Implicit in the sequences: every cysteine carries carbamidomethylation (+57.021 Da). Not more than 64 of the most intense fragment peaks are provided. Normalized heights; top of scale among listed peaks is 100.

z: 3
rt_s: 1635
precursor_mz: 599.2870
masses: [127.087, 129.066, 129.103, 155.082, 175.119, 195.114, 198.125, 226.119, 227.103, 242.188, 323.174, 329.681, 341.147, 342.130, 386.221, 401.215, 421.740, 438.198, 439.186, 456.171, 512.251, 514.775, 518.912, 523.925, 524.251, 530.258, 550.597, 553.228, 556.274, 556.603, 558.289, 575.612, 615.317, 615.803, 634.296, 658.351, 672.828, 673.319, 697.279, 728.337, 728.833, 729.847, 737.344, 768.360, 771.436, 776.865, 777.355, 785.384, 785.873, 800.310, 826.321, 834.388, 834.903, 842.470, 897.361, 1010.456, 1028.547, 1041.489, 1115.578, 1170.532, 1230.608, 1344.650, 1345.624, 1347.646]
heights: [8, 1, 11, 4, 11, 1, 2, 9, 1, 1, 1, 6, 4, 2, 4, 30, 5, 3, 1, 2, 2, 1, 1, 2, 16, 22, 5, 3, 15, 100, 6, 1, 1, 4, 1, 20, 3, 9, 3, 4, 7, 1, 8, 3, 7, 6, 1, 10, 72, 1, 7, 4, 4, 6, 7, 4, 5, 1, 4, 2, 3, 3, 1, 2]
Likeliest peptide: AGPPQDN(+0.98)SGEALKEPER (confidence 0.95)
Mods: deamidation on N7; Precursor mass error: +0.4 ppm; Protein: DENN domain-containing protein 2D (DENND2D, Q9H6A0); Position in protein: 22-38; Taxon: Homo sapiens
Fragment matches: 175.119 = y1 | 401.215 = y3 | 530.258 = y4 | 658.351 = y5 | 329.681 = y5++ | 771.436 = y6 | 386.221 = y6++ | 842.470 = y7 | 421.740 = y7++ | 1028.547 = y9 | 514.775 = y9++ | 1115.578 = y10 | 558.289 = y10++ | 1230.608 = y11 | 615.803 = y11++ | 1345.624 = y12 | 673.319 = y12++ | 737.344 = y13++ | 785.873 = y14++ | 524.251 = y14+++ | 834.388 = y15++ | 556.603 = y15+++ | 575.612 = y16+++ | 129.066 = b2 | 226.119 = b3 | 323.174 = b4 | 512.251 = y4-H2O | 728.337 = y13-H2O++ | 728.833 = y13-NH3++ | 776.865 = y14-H2O++ | 777.355 = y14-NH3++ | 198.125 = a3 | 127.087 = internal-GP-CO | 155.082 = internal-GP | 195.114 = internal-PP | 227.103 = internal-EP | 242.188 = internal-LK | 341.147 = internal-PQD | 438.198 = internal-PPQD | 456.171 = internal-PQDN(+0.98) | 553.228 = internal-PPQDN(+0.98)

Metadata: Sample origin: Homo sapiens. The protease here was trypsin. Fragmentation = HCD.